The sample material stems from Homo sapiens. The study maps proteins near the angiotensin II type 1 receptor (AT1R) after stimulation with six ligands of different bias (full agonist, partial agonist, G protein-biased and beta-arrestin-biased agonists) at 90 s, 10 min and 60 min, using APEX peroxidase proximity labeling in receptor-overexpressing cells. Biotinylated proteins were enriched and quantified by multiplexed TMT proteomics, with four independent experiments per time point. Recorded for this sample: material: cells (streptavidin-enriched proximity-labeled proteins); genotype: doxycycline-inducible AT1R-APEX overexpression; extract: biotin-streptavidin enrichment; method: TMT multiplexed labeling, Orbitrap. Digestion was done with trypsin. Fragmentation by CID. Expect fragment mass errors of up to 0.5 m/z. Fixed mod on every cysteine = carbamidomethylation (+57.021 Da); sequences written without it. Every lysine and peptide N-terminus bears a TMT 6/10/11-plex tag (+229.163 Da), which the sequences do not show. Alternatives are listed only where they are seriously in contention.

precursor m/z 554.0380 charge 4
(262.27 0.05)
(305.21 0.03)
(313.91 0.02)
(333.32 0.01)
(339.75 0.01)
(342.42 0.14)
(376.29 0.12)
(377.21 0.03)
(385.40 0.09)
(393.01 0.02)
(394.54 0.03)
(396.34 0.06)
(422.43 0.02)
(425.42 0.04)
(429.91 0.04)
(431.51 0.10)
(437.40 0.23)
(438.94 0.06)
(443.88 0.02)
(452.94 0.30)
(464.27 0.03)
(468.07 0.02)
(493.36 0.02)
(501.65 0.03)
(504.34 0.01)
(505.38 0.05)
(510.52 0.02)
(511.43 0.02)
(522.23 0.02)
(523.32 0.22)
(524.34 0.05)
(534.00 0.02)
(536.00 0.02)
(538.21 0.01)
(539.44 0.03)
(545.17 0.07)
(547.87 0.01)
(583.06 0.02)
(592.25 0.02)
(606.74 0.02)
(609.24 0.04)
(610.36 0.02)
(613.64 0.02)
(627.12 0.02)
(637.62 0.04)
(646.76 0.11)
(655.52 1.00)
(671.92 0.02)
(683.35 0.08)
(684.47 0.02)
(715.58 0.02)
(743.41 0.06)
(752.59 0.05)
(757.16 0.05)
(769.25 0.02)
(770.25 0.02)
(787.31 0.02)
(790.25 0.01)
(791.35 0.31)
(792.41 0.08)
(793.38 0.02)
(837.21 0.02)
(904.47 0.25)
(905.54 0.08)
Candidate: YAPDDIPNINSTCFK - 99%
Chemical formula: C93[13C]8H155N21[15N]2O30S
Monoisotopic mass: 2212.1240 Da
Error: -0.5 ppm
Backbone bonds with an ion: 6 of 14
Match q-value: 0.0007
Protein match: Afadin (AFDN, P55196)
Position in protein: 858-872
Organism: Homo sapiens
Residues whose order the peaks leave open: Y1-A2, P3-D5, P7-T12
Identified fragments:
(262.27 0.05) = ?
(305.21 0.03) = ?
(313.91 0.02) = ?
(333.32 0.01) = ?
(339.75 0.01) = ?
(342.42 0.14) = y3^2+
(376.29 0.12) = y1
(377.21 0.03) = y1 isotope
(385.40 0.09) = ?
(393.01 0.02) = ?
(394.54 0.03) = ?
(396.34 0.06) = ?
(422.43 0.02) = ?
(425.42 0.04) = ?
(429.91 0.04) = ?
(431.51 0.10) = ?
(437.40 0.23) = ?
(438.94 0.06) = ?
(443.88 0.02) = ?
(452.94 0.30) = b6^2+
(464.27 0.03) = b2
(468.07 0.02) = ?
(493.36 0.02) = ?
(501.65 0.03) = ?
(504.34 0.01) = ?
(505.38 0.05) = ?
(510.52 0.02) = ?
(511.43 0.02) = ?
(522.23 0.02) = ?
(523.32 0.22) = y2
(524.34 0.05) = y2 isotope
(534.00 0.02) = ?
(536.00 0.02) = ?
(538.21 0.01) = ?
(539.44 0.03) = ?
(545.17 0.07) = ?
(547.87 0.01) = ?
(583.06 0.02) = ?
(592.25 0.02) = ?
(606.74 0.02) = ?
(609.24 0.04) = ?
(610.36 0.02) = ?
(613.64 0.02) = ?
(627.12 0.02) = ?
(637.62 0.04) = ?
(646.76 0.11) = y9-NH3^2+ or y9-H2O^2+
(655.52 1.00) = y9^2+
(671.92 0.02) = ?
(683.35 0.08) = y3
(684.47 0.02) = y3 isotope
(715.58 0.02) = ?
(743.41 0.06) = ?
(752.59 0.05) = ?
(757.16 0.05) = ?
(769.25 0.02) = ?
(770.25 0.02) = ?
(787.31 0.02) = ?
(790.25 0.01) = ?
(791.35 0.31) = b5
(792.41 0.08) = b5 isotope
(793.38 0.02) = ?
(837.21 0.02) = ?
(904.47 0.25) = b6
(905.54 0.08) = b6 isotope